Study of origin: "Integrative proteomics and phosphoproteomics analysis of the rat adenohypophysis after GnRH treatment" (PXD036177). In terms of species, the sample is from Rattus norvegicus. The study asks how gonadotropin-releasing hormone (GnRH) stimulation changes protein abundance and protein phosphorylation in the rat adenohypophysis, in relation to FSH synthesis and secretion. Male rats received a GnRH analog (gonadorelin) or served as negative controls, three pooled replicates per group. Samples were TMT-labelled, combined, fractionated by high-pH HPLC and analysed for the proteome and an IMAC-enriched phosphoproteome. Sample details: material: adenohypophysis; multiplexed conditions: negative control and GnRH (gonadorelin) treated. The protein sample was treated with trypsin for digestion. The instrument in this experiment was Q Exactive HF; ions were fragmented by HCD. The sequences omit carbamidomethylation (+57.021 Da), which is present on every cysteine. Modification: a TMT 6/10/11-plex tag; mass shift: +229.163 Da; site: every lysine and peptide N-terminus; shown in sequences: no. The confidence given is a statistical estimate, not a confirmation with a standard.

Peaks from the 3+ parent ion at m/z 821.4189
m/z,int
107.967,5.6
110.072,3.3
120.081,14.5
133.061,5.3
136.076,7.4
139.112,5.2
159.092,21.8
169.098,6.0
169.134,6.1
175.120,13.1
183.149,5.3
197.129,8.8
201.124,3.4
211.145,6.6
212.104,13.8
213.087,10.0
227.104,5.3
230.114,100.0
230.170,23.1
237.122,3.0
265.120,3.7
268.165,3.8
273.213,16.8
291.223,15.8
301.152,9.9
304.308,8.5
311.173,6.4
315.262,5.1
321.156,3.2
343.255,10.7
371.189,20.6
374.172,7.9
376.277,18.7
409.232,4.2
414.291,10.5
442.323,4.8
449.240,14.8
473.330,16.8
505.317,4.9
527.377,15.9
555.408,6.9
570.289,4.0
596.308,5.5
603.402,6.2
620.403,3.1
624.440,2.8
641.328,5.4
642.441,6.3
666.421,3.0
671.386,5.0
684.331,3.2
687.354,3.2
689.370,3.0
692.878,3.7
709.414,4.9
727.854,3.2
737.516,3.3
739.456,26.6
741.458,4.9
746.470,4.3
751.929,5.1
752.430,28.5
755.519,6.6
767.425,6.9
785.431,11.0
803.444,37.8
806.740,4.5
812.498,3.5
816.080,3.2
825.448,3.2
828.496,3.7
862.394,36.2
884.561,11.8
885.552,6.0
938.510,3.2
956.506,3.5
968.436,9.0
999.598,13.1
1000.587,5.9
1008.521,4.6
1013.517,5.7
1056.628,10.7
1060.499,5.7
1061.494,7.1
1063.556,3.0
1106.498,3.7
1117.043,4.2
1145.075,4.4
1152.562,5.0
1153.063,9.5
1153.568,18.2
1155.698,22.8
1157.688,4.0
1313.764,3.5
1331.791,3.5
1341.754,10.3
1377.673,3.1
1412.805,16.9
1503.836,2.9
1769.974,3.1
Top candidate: IAIPDFGTGAMENWGLVTYR with a sodium ion in place of a proton (+21.982 Da) (unlocalised) (35%)
Observed mass: 2461.235 Da
What each peak is:
m/z 120.081: imm F
m/z 136.076: imm Y
m/z 159.092: imm W
m/z 175.120: y1
m/z 212.104: int TGA-H2O
m/z 230.114: int TGA
m/z 230.170: whole tag
m/z 315.262: a1
m/z 321.156: y2-NH3
m/z 343.255: b1
m/z 414.291: b2
m/z 527.377: b3
m/z 739.456: b5
m/z 862.394: y15^2
m/z 968.436: y17^2
m/z 1008.521: y8
m/z 1060.499: y19^2